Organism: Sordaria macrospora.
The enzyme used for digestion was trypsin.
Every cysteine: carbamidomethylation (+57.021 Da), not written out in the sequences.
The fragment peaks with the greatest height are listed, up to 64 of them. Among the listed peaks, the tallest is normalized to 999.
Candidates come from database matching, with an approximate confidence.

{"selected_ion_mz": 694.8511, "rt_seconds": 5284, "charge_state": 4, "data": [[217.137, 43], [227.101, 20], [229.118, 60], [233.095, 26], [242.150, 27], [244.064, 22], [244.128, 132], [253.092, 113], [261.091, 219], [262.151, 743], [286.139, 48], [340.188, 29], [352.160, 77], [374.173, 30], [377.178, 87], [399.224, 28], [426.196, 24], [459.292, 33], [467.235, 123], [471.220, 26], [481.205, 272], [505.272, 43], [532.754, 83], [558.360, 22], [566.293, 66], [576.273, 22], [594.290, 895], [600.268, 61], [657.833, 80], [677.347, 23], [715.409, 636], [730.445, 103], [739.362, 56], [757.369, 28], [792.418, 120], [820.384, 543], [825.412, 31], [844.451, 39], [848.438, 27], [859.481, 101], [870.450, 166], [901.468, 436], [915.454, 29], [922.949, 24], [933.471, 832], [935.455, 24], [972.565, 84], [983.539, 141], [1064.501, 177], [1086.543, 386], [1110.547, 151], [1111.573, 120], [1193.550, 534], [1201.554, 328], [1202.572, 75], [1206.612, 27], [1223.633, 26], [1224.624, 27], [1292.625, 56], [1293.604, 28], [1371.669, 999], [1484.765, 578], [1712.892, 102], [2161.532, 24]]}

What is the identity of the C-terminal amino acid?
It is arginine (R).

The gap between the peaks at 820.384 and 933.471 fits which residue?
The spacing of 113.087 matches leucine or isoleucine (L/I), whose residue mass is 113.084.

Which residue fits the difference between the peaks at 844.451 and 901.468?
Observed difference: 57.017. Matching residue: glycine (G). Residue mass: 57.021.

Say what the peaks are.
- 262.151: y2 +SR
- 377.178: y3 +D
- 505.272: y4 +K
- 715.409: y6 +PI
- 844.451: y7 +E
- 901.468: y8 +G
- 1086.543: y10 +GQ
- 657.833: y12++ +LD
- 1371.669: y13 +G
- 1484.765: y14 +L
- 792.418: y15++ +V
- 1712.892: y16 +E
- 253.092: b2 +DH
- 352.160: b3 +V
- 481.205: b4 +E
- 594.290: b5 +I
- 820.384: b7 +PE
- 933.471: b8 +L
- 467.235: b8++
- 1064.501: b9 +M
- 532.754: b9++
- 1193.550: b10 +E
- 1292.625: b11 +V
- 677.347: y13-H2O++
- 848.438: y16-NH3++
- 576.273: b5-H2O
- 915.454: b8-H2O
- 566.293: a5
- 227.101: int(PE)
- 229.118: int(VE)
- 233.095: int(ME-CO)
- 244.128: int(KD)
- 261.091: int(ME)
- 286.139: int(GLD)
- 340.188: int(EIP)
- 374.173: int(ELM)
- 399.224: int(EVLG)
- 600.268: int(PELME)

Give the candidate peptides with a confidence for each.
DHVEIPELMEVLGLDGQGEPIKDSR
P(correct): 0.99

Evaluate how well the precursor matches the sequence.
Against the calculated m/z of 694.8510, the error is +0.1 ppm.